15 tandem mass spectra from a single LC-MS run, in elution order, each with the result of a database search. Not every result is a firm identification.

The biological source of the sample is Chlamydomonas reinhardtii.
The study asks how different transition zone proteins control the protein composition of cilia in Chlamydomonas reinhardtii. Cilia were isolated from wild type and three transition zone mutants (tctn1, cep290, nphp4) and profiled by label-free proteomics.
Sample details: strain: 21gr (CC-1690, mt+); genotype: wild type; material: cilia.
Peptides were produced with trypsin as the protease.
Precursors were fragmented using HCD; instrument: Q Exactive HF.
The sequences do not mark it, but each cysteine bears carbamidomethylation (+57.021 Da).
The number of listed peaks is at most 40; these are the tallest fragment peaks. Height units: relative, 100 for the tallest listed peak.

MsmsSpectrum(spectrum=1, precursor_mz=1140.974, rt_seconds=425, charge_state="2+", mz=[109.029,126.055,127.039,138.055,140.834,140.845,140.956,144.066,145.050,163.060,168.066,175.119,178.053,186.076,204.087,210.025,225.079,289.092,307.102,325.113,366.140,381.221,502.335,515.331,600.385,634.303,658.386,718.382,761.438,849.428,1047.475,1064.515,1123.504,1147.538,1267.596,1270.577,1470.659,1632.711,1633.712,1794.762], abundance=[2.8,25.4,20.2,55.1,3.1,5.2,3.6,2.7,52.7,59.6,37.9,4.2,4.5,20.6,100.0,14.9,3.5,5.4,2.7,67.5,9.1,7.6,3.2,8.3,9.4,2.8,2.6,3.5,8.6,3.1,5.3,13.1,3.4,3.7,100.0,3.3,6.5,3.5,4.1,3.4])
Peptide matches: unidentified

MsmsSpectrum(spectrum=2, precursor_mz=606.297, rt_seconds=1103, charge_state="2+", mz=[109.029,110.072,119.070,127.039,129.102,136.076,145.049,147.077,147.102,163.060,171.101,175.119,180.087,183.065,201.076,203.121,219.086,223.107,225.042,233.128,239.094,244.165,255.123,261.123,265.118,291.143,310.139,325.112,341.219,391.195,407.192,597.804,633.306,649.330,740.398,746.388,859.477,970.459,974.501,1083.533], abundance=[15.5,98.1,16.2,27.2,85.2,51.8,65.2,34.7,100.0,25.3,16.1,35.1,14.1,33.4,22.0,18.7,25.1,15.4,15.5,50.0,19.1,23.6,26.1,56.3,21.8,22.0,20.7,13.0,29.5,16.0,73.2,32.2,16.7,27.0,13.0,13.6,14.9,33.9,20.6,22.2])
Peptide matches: unassigned

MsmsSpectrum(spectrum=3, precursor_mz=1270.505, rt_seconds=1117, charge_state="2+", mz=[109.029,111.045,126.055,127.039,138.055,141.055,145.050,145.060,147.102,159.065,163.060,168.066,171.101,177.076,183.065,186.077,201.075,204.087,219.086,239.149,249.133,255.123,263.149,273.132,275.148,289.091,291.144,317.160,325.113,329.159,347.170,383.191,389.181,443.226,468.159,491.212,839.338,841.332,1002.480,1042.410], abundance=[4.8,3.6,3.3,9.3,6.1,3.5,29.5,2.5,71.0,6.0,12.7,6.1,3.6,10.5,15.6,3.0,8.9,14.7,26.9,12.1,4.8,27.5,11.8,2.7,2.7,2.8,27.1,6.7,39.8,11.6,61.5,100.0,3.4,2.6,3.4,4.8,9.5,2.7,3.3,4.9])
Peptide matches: unknown

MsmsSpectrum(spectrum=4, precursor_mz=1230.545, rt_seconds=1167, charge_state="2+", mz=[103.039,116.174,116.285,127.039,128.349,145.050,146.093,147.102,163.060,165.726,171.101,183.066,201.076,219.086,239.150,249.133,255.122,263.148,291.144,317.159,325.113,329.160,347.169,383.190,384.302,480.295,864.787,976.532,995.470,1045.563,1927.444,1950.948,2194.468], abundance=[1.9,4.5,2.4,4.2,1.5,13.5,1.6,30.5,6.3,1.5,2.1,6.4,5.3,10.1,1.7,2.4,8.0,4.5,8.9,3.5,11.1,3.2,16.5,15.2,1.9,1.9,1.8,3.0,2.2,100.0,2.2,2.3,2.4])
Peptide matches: unidentified

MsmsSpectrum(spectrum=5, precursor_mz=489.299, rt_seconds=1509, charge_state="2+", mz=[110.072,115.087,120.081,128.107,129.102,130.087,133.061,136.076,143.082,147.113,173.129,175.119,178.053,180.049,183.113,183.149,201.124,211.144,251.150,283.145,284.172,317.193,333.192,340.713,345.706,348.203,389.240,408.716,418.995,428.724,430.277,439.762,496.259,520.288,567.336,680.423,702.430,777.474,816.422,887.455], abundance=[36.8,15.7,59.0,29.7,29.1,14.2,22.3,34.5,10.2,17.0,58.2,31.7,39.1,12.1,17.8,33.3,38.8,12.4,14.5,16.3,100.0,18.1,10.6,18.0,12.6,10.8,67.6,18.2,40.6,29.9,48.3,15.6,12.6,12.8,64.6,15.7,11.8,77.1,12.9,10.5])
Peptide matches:
* ISPLHLAAR - very likely
Theoretical neutral mass: 976.5818 Da | Protein match: Uncharacterized protein (CHLRE_07g351800v5, A8IU95) | Location: 132-140
Assigned peaks:
- y1, 175.119
- y3, 317.193
- y4, 430.277
- y5, 567.336
- y5(2+), 284.172
- y6, 680.423
- y6(2+), 340.713
- y7, 777.474
- y7(2+), 389.240
- b2, 201.124
- b2-18, 183.113
- a2, 173.129
- internal AA-28, 115.087
- internal AA, 143.082
- internal PL-28, 183.149
- internal PL, 211.144
- internal LH, 251.150
- internal PLH, 348.203
- Imm-H, 110.072

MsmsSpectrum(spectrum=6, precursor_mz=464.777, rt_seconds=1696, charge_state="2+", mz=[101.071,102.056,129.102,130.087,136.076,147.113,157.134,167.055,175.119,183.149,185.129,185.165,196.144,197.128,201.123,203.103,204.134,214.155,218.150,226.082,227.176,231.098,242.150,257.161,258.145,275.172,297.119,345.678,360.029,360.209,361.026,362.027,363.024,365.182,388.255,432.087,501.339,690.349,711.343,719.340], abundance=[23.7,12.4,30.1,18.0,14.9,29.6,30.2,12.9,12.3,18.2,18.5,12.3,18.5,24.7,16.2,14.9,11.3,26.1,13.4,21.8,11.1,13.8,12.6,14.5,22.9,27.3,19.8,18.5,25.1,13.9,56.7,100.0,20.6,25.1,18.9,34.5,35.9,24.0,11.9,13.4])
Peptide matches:
* ENAILLQK - very likely
Theoretical neutral mass: 927.5389 Da | Protein match: Uncharacterized protein (CHLRE_12g484900v5, A0A2K3D1R4) | Location: 70-77
Assigned peaks:
- y1, 147.113
- y2, 275.172
- y3, 388.255
- y4, 501.339
- y1-18, 129.102
- y1-17, 130.087
- y2-18, 257.161
- y2-17, 258.145
- b2-18, 226.082
- b3-18, 297.119
- a1, 102.056
- Imm-Q, 101.071

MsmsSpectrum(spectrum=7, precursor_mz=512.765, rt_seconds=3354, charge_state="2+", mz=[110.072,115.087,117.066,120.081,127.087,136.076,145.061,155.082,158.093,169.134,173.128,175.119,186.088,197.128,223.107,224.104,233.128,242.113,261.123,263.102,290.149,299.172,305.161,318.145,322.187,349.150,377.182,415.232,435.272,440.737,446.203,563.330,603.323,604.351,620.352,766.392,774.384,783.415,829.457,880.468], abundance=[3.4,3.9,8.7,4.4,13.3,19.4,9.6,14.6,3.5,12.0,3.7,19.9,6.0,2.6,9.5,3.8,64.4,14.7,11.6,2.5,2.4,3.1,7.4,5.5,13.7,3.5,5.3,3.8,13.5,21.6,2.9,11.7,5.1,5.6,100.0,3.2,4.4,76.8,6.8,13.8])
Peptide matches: not identified

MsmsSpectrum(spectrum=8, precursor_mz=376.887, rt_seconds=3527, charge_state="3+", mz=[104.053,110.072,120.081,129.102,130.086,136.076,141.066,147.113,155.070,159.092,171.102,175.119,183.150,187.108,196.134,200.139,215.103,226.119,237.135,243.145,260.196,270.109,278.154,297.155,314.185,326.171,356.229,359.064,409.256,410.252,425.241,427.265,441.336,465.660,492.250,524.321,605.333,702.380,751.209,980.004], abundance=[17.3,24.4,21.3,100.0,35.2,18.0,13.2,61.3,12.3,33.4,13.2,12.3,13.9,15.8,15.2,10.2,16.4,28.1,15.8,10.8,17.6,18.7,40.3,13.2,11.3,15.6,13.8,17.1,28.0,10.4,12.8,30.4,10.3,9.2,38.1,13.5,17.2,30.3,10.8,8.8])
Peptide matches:
* ANKLPLDVMK - near certain
Theoretical neutral mass: 1127.6373 Da
Assigned peaks:
- y1, 147.113
- y2, 278.154
- y4, 492.250
- y5, 605.333
- y6, 702.380
- b3, 314.185
- b4, 427.265
- b5, 524.321
- y1-18, 129.102
- y1-17, 130.086
- b3-17, 297.155
- b4-18, 409.256
- internal PLD, 326.171
- internal NKL, 356.229
- internal PLDV, 425.241
- Imm-M, 104.053

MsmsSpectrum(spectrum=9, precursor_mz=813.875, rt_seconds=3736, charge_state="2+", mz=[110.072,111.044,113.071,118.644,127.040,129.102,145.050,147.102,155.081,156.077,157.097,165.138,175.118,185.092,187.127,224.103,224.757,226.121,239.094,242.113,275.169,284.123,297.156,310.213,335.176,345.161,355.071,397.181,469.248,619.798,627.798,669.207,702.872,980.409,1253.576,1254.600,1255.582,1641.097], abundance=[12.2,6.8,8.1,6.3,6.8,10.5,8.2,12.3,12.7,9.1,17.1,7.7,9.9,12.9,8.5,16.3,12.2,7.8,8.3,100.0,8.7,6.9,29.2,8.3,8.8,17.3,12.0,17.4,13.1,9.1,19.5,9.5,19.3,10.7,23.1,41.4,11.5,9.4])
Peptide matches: unassigned

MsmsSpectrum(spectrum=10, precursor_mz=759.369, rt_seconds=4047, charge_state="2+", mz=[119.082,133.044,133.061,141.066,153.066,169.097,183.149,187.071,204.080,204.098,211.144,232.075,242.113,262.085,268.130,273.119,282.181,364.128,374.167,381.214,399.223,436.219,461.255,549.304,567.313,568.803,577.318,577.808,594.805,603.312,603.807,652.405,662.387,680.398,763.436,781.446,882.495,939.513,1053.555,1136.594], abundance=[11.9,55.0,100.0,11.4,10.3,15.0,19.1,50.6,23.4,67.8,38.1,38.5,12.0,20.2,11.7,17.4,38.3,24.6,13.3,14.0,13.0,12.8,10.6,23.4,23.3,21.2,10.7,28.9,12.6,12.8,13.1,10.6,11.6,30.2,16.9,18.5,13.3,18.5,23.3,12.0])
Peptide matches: unknown

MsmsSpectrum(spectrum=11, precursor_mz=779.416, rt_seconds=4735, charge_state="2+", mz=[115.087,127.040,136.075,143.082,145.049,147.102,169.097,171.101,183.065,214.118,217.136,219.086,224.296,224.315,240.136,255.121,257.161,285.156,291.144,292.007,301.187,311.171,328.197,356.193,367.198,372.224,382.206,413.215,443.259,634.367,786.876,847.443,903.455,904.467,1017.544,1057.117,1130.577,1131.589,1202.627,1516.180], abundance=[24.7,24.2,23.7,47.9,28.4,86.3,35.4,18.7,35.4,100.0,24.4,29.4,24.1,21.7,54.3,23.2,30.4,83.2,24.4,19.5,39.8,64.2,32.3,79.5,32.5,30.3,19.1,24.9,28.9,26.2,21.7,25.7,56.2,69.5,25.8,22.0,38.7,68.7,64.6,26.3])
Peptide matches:
* AAAAAAGGLGGFAGAAAGPK at M+1 - very likely
Theoretical neutral mass: 1555.8107 Da
Assigned peaks:
- y3, 301.187
- y4, 372.224
- y5, 443.259
- y11, 903.455
- y14, 1130.577
- b2, 143.082
- b3, 214.118
- b4, 285.156
- b5, 356.193
- a2, 115.087
- a4, 257.161
- a5, 328.197
- y11 13C, 904.467
- y14 13C, 1131.589

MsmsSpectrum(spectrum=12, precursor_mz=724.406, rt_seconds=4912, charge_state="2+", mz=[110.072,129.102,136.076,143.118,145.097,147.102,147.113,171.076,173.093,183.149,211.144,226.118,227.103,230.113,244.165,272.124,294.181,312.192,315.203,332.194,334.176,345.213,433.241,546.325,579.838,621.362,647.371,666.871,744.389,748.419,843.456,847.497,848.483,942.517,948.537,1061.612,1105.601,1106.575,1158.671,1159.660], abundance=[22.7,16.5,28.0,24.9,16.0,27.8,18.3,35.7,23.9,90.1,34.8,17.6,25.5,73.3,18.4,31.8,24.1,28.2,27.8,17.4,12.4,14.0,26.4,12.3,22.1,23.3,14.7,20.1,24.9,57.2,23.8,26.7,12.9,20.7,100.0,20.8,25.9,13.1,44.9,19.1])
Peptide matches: no reliable match

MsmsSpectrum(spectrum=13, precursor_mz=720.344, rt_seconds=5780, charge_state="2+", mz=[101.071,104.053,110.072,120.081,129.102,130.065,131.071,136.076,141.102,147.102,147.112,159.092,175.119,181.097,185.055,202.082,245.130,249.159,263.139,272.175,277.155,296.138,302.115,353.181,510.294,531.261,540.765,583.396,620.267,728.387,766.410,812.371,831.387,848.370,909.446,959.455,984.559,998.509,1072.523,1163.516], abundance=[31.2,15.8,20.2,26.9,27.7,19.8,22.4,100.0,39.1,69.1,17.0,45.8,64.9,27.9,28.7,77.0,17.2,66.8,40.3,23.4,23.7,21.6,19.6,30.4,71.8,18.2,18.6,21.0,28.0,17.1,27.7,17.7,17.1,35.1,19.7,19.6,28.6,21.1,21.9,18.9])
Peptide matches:
* YIMAIIDSNEDR - long shot
Assigned peaks:
- y1, 175.119
- y5, 620.267
- y7, 848.370
- y10, 1163.516
- b2, 277.155
- a2, 249.159
- Imm-M, 104.053
- Imm-Y, 136.076

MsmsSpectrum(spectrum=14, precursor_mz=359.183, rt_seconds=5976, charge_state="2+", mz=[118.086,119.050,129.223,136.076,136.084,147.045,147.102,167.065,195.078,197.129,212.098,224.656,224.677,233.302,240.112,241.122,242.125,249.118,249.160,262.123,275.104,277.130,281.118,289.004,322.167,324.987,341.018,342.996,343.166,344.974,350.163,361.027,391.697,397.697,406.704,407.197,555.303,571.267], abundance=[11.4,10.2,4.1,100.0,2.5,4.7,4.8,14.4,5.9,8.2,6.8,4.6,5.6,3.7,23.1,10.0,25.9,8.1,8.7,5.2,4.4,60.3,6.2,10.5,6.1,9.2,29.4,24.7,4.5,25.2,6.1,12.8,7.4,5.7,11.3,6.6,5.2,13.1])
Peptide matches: no peptide assigned

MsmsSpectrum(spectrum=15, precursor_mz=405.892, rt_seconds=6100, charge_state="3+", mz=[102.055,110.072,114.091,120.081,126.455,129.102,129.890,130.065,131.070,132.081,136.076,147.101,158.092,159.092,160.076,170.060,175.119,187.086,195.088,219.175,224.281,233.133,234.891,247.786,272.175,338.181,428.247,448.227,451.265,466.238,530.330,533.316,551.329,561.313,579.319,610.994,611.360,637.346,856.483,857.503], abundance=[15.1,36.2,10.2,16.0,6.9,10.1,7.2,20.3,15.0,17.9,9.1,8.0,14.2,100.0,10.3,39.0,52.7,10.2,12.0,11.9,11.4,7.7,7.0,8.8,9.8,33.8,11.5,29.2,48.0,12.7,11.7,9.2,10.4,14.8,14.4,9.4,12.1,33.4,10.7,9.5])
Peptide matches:
* HGLGTLWLYR - very likely
Theoretical neutral mass: 1214.6560 Da | Protein match: MORN repeat-containing protein 3 (CHLRE_07g328350v5, A0A2K3DJP7) | Location: 80-89
Assigned peaks:
- y1, 175.119
- y2, 338.181
- y3, 451.265
- y4, 637.346
- b2, 195.088
- b5, 466.238
- b6, 579.319
- y1-17, 158.092
- b5-18, 448.227
- b6-18, 561.313
- a6, 551.329
- Imm-H, 110.072
- Imm-Y, 136.076
- Imm-W, 159.092